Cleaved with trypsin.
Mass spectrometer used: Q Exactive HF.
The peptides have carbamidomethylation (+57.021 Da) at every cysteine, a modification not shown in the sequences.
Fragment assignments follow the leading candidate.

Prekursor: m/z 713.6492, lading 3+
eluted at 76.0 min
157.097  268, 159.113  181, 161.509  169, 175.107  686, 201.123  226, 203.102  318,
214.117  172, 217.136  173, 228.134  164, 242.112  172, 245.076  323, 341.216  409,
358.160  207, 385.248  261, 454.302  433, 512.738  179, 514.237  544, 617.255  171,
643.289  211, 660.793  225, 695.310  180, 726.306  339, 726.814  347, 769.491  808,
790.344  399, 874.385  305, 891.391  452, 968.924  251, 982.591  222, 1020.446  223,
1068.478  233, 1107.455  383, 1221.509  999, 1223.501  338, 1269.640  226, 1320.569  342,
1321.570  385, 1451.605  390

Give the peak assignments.
y4 (514.237), y5 +E (643.289), y6 +F (790.344), y7 +T (891.391), y8 +E (1020.446), y9 +S (1107.455), y10 +N (1221.509), y11 +V (1320.569), y11²⁺ (660.793), y12 +M (1451.605), y12²⁺ (726.306), y17²⁺ (968.924), b2 +TT (203.102), y7-NH3 (874.385), b3-H2O (242.112), a2 (175.107), int. VN (214.117), int. DE (245.076), int. DEI (358.160), y12²⁺ isotope (726.814), y11 isotope (1321.570)

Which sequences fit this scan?
TTGADEIMVNSETFEHSDR [99%]

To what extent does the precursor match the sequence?
Calculation gives m/z 713.6480, hence an error of +1.7 ppm.

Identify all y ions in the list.
y4, y5, y6, y7, y8, y9, y10, y11, y12 and y17.

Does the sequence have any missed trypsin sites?
The peptide contains none.